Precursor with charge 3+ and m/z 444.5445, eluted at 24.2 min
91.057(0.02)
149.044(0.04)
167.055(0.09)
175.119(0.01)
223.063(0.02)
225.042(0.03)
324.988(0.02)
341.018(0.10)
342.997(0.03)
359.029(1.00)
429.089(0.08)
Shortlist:
1) HHSSTSTTSSTAK (0.60)
Interpreted peaks: no ion series assigned

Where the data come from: enzyme=trypsin. These are HCD spectra.